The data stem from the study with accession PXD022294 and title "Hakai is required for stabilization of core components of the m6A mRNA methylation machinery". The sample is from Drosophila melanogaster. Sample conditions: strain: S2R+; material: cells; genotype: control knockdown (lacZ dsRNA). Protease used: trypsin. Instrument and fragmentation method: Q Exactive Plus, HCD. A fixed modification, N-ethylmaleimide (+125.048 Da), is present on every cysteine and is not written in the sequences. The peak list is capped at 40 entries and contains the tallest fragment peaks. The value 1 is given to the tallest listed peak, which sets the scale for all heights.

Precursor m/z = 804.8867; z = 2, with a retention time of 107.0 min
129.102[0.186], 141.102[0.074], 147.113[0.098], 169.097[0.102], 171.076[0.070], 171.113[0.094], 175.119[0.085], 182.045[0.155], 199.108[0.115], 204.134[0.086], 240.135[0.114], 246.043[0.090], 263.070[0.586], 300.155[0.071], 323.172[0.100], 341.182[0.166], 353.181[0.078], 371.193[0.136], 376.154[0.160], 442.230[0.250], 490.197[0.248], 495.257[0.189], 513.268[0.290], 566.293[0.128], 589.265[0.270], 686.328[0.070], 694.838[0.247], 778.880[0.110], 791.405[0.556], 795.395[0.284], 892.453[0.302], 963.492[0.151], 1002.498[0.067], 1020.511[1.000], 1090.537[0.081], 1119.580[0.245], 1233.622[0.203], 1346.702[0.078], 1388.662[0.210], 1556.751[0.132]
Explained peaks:
147.113	y_1
204.134	y_2
495.257	y_5
566.293	y_6
791.405	y_8
892.453	y_9
963.492	y_10
1020.511	y_11
1119.580	y_12
1233.622	y_13
1346.702	y_14
263.070	b_2
376.154	b_3
490.197	b_4
589.265	b_5
129.102	y_1-H2O
1002.498	y_11-H2O
171.113	internal-TP-CO
199.108	internal-TP
Suggested sequence: DM(+15.99)LNVGATPQAGSFGK, 0.99
Mods: oxidation on M2; Calculated mass: 1607.7614 Da; Explained intensity: 62%; Bond coverage: 11 of 15; Measured neutral mass: 1607.759 Da; Stretches of unproven order: D1-M2, P9-Q10, G12-F14